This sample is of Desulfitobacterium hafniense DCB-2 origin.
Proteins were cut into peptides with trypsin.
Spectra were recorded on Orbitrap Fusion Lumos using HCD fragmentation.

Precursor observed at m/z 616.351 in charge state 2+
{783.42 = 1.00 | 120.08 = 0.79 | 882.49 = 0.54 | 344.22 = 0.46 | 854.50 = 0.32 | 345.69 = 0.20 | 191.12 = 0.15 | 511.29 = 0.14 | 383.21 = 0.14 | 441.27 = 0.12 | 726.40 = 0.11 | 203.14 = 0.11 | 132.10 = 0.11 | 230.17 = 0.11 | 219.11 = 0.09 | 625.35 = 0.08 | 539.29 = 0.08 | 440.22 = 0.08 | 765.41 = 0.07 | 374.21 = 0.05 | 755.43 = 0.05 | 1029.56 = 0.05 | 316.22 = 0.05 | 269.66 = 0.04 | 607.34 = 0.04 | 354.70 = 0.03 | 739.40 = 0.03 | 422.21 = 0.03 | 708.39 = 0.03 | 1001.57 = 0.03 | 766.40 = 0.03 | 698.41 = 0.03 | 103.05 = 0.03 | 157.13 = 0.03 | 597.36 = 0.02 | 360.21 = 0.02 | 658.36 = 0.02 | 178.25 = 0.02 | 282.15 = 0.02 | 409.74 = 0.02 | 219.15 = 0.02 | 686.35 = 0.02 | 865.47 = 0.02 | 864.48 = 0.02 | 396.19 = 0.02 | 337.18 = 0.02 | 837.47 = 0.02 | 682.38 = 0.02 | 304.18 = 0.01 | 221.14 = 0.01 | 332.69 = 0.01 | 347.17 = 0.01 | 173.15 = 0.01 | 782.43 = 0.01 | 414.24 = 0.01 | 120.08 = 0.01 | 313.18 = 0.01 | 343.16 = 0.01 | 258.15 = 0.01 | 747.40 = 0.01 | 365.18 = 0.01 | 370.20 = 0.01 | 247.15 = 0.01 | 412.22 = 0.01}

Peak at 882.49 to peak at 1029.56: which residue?
Gap: 147.07 | Match: phenylalanine (F) | Residue mass: 147.07

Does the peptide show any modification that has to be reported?
Yes. Modification list: a TMT 6/10/11-plex tag on the N-terminus.

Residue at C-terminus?
Leucine or isoleucine, symbol L/I.

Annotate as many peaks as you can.
132.10 (y1 +L); 203.14 (y2 +A); 607.34 (y6); 344.22 (b1 +[TMT6plex]-N); 441.27 (b2 +P); 625.35 (b4 +PS); 726.40 (b5 +T); 783.42 (b6 +G); 882.49 (b7 +V); 1029.56 (b8 +F); 708.39 (b5-18); 765.41 (b6-18); 766.40 (b6-17); 864.48 (b7-18); 865.47 (b7-17); 316.22 (a1); 597.36 (a4); 698.41 (a5); 755.43 (a6); 854.50 (a7); 1001.57 (a8); 191.12 (internal FA-28); 219.11 (internal FA); 219.15 (internal VF-28); 247.15 (internal VF); 258.15 (internal TGV); 282.15 (internal PPS); 343.16 (internal PSTG); 440.22 (internal PPSTG); 539.29 (internal PPSTGV); 120.08 (Imm-F); 230.17 (whole tag)

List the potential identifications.
[TMT6plex]-NPPSTGVFAL (99%)

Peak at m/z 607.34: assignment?
The peak at m/z 607.34 is assigned to y6, which represents the last 6 residues (TGVFAL), charge 1+.